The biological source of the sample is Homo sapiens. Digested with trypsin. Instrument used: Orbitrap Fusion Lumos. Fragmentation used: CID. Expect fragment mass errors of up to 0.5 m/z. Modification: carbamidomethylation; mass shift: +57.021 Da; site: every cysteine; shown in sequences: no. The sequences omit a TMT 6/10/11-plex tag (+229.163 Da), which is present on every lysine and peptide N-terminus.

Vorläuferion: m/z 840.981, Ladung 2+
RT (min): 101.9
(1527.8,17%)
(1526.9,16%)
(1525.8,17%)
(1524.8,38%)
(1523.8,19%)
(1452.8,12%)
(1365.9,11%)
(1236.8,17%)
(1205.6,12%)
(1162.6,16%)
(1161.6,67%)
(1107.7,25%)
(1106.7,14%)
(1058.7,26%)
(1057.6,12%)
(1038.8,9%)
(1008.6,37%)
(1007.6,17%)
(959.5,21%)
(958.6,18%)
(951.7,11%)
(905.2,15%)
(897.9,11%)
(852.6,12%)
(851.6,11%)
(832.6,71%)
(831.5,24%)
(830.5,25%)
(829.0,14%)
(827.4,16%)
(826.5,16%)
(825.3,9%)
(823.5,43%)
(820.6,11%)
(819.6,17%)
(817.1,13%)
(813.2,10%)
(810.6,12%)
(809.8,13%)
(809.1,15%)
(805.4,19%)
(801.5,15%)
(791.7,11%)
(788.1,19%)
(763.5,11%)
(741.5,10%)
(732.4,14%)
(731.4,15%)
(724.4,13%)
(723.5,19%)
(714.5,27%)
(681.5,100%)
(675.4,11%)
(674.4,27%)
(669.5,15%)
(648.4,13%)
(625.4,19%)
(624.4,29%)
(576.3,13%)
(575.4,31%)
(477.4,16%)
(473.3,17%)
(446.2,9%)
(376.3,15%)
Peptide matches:
  SEEVGVQVFTK, probability 99%
Matched intensity: 22%; Species: Homo sapiens
Fragment ions: 575.4 (b3), 624.4 (y3), 674.4 (b4), 830.5 (b6), 723.5 (y4), 958.6 (b7), 1007.6 (y7), 477.4 (y2), 376.3 (y1), 731.4 (b5), 1106.7 (y8), 576.3 (b3 isotope), 1057.6 (b8), 851.6 (y5), 675.4 (b4 isotope), 446.2 (b2)